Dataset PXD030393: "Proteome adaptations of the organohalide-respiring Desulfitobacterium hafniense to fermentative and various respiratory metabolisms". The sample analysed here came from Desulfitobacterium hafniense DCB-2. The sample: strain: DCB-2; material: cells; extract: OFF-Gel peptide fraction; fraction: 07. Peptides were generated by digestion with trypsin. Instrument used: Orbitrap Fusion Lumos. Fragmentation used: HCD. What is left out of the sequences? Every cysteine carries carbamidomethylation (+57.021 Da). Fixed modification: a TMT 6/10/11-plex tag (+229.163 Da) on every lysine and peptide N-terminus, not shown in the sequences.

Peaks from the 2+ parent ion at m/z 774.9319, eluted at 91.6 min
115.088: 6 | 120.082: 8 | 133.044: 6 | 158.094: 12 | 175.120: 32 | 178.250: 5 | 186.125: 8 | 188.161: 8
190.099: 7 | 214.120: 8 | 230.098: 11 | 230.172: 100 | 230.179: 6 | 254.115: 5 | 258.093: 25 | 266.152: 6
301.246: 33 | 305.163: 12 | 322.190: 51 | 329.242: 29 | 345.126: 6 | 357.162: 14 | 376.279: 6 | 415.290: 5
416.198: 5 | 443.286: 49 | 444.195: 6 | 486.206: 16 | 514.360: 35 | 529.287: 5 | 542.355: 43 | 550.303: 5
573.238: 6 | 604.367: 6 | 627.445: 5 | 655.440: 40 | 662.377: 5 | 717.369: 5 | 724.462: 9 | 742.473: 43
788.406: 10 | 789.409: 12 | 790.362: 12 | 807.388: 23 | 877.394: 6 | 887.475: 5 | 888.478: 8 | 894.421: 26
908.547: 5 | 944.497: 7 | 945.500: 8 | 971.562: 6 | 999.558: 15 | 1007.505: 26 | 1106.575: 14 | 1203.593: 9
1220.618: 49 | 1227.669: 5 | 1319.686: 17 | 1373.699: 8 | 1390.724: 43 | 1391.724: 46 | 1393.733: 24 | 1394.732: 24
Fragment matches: [(175.120, "y1"), (322.190, "y2"), (550.303, "y4"), (807.388, "y6"), (894.421, "y7"), (1007.505, "y8"), (1106.575, "y9"), (1220.618, "y10"), (329.242, "b1"), (443.286, "b2"), (542.355, "b3"), (655.440, "b4"), (742.473, "b5"), (999.558, "b7"), (1227.669, "b9"), (158.094, "y1-NH3"), (305.163, "y2-NH3"), (790.362, "y6-NH3"), (877.394, "y7-NH3"), (1203.593, "y10-NH3"), (724.462, "b5-H2O"), (301.246, "a1"), (415.290, "a2"), (514.360, "a3"), (627.445, "a4"), (971.562, "a7"), (186.125, "int NV-CO"), (214.120, "int NV"), (230.098, "int PC-CO"), (258.093, "int PC"), (345.126, "int SPC"), (357.162, "int PCV"), (444.195, "int SPCV"), (486.206, "int PCVE"), (120.082, "imm. F"), (133.044, "imm. C(cam)"), (230.172, "cleaved tag")]
Candidates: {"VNVISPCVEFR": "confident"}
Mods: only the fixed ones | Monoisotopic mass: 1547.8333 Da | Precursor error: +10.3 ppm | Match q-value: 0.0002 | Source protein: Methyltransferase type 11 (Dhaf_0981, B8FYF4) | Location: 83-93 | Taxon: Desulfitobacterium hafniense | Observed mass: 1547.849 Da | Stretches of unproven order: P6-C7, V8-E9